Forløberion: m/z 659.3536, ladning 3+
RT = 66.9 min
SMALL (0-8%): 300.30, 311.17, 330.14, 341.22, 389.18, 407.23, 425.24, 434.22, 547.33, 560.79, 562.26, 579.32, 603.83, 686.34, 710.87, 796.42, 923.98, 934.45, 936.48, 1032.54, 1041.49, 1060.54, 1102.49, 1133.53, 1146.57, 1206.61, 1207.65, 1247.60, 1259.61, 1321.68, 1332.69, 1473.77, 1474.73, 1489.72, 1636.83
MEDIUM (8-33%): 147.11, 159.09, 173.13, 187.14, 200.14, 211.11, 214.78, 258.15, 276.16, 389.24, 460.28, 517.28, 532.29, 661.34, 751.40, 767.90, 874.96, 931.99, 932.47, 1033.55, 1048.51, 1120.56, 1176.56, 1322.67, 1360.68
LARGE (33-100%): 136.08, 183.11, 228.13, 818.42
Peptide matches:
* LNITNVDAYRDLQAIEK, probability 99%
Modified residues: none
Elemental formula: C86H142N24O29
Monoisotopic mass: 1975.0375 Da
Precursor error: +0.8 ppm
Share of listed intensity explained: 55%
Cleavages seen: 10 of 16
Protein: T-complex protein 1 subunit epsilon (PF3D7_0320300, O97282)
Observed mass: 1975.039 Da
Annotated peaks: 136.08 immonium Y; 147.11 y(1); 200.14 a(2); 211.11 b(2)-NH3; 228.13 b(2); 258.15 y(2)-H2O; 276.16 y(2); 341.22 b(3); 389.24 y(3); 425.24 b(4)-NH3; 460.28 y(4); 603.83 y(10)^2; 661.34 y(11)^2; 767.90 y(13)^2; 818.42 y(14)^2; 874.96 y(15)^2; 931.99 y(16)^2; 1321.68 y(11)

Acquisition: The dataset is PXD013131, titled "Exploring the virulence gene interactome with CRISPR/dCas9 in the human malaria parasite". Sample species: Plasmodium falciparum 3D7. The sample: strain: 3D7. The proteins were cleaved with trypsin. Precursors were fragmented using HCD; instrument: Q Exactive HF-X.